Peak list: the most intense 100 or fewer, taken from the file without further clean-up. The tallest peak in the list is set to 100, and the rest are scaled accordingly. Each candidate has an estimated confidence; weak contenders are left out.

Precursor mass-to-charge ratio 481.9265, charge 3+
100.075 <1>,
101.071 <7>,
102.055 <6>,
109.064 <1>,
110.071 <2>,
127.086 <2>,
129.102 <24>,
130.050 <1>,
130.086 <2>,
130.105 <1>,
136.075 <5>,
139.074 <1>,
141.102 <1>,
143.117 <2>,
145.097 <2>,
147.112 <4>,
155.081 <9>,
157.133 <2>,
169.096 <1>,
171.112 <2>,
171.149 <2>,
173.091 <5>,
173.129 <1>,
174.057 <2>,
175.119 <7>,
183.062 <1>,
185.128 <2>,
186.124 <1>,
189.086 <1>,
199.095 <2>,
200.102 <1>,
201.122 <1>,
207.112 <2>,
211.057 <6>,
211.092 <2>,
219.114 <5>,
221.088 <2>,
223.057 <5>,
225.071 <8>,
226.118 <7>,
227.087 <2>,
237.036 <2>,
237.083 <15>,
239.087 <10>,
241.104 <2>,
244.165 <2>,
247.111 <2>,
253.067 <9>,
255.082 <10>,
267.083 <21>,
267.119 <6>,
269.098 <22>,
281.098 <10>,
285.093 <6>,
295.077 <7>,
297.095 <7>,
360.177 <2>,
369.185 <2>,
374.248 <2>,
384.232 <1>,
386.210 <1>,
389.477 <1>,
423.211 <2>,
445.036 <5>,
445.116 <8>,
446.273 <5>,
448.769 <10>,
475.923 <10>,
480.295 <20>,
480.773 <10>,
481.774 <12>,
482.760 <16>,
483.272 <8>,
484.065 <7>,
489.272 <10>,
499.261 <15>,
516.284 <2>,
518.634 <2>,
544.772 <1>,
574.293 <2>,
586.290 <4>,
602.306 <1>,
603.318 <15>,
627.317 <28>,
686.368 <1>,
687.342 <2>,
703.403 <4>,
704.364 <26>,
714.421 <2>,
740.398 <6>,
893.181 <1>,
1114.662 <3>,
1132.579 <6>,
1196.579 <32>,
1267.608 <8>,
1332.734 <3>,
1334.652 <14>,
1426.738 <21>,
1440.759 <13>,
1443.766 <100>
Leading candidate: RQVDQLTNDKAR
Estimated confidence: 99%
Not ruled out: none
Modifications: none
Chemical formula: C58H102N22O21
Precursor error: -0.9 ppm
Intensity explained: 19%
Bonds covered: 8 of 11
Order not shown by the fragments: R1-V3, K10-A11
Assignments: immonium Q (101.071); y(1) (175.119); y(3) (374.248); b(3) (384.232); p-H2O+++ (475.923); y(4) (489.272); b(4) (499.261); y(5)-NH3 (586.290); y(5) (603.318); b(5) (627.317); y(6)-NH3 (687.342); y(6) (704.364); b(6) (740.398)

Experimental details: Organisms in this study: Homo sapiens and Mus musculus. Conditions of this sample: method: HCD, Orbitrap MS/MS peak list (MaxQuant). The protease used was trypsin. Multiply charged fragments may be listed at their singly charged m/z, since the data were charge-deconvoluted.